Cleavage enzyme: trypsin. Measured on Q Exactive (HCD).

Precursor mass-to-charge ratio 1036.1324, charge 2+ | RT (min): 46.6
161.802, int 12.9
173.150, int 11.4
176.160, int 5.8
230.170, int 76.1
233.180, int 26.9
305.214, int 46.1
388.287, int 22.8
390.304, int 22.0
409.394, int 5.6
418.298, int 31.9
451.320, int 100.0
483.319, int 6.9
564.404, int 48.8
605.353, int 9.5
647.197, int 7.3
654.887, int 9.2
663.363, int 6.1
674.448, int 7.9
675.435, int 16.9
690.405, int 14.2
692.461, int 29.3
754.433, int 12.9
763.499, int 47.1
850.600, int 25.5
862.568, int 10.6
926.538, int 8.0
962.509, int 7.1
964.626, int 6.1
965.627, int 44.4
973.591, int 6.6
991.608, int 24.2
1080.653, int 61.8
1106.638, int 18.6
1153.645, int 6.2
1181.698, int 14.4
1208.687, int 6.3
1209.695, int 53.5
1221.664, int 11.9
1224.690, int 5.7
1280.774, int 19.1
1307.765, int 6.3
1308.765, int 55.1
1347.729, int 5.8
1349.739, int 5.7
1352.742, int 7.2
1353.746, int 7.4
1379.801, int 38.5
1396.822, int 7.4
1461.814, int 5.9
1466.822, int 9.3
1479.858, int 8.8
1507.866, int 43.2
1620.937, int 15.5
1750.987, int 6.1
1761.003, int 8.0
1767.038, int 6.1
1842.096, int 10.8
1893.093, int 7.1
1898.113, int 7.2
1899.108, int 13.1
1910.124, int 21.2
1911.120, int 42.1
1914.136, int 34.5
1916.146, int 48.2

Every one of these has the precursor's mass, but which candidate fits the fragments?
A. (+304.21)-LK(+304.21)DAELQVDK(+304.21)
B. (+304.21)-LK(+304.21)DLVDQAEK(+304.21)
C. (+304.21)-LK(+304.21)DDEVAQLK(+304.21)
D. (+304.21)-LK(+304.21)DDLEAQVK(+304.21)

Select C ((+304.21)-LK(+304.21)DDEVAQLK(+304.21)). Looking at matched b and y ions, we get 7 for A, 7 for B, 21 for C and 9 for D.

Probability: 0.99
Fragment ions:
whole tag: 305.214
a1: 390.304
b1: 418.298
y1: 451.320
y2: 564.404
b5^2: 605.353
b6^2: 654.887
int K(+304.21)DD: 663.363
y3-H2O: 674.448
y3-NH3: 675.435
b7^2: 690.405
y3: 692.461
b8^2: 754.433
y4: 763.499
b2: 850.600
y5: 862.568
b3: 965.627
y6-H2O: 973.591
y6: 991.608
b4: 1080.653
y7: 1106.638
a5: 1181.698
b5: 1209.695
y8: 1221.664
a6: 1280.774
b6: 1308.765
b7: 1379.801
a8: 1479.858
b8: 1507.866
b9: 1620.937